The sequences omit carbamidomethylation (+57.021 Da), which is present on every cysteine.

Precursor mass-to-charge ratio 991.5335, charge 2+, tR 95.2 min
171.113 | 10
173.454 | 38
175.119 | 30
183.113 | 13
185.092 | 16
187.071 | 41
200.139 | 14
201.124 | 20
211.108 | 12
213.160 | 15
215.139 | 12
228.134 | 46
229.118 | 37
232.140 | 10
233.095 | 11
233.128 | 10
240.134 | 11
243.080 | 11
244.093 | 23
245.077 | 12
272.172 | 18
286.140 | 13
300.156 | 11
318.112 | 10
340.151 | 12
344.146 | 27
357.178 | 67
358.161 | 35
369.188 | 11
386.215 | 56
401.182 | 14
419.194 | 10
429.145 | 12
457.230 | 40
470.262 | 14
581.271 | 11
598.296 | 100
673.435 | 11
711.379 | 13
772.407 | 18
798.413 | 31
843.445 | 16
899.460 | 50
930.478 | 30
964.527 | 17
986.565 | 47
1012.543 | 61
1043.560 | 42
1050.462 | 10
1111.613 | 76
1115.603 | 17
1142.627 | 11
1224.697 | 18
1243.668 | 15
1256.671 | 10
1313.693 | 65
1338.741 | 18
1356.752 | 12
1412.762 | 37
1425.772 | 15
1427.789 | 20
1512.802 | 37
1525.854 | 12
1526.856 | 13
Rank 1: LNEISSNIVLTSIPDNPR, secure, 99%
Monoisotopic mass: 1981.0480 Da | Precursor mass error: +2.2 ppm | Intensity explained: 50% | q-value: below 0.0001 | Source protein: Dihydrofolate synthase/folylpolyglutamate synthase (folC, D5RA58) | Protein's organism: Fusobacterium nucleatum | Order not shown by the fragments: L1-N2, P14-D15
Ion assignments:
- 175.119: y1
- 183.113: internal IS-18
- 200.139: a2
- 201.124: internal IS
- 211.108: b2-17
- 213.160: internal IV
- 215.139: internal LT
- 228.134: b2
- 244.093: internal NE
- 272.172: y2
- 340.151: b3-17
- 357.178: b3
- 369.188: y3-17
- 386.215: y3
- 470.262: b4
- 581.271: y5-17
- 598.296: y5
- 711.379: y6
- 798.413: y7
- 899.460: y8
- 1012.543: y9
- 1111.613: y10
- 1224.697: y11
- 1338.741: y12
- 1425.772: y13
- 1512.802: y14
Further peaks fit a co-eluting peptide: EMGEVYSDLPYGTVALQEPSEGTIVKR, 3+, precursor 990.16. Ions: b3 318.112, y6 673.435, y9 986.565, y10 1115.603, y11 1243.668, y12 1356.752, y13 1427.789, y14 1526.856

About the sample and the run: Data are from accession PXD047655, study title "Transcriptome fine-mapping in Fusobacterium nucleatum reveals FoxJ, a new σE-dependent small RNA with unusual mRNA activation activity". Sample: Fusobacterium nucleatum subsp. nucleatum ATCC 23726. Peptides were produced with trypsin as the protease. The fragmentation method was HCD, and the measurements were made on Orbitrap Fusion.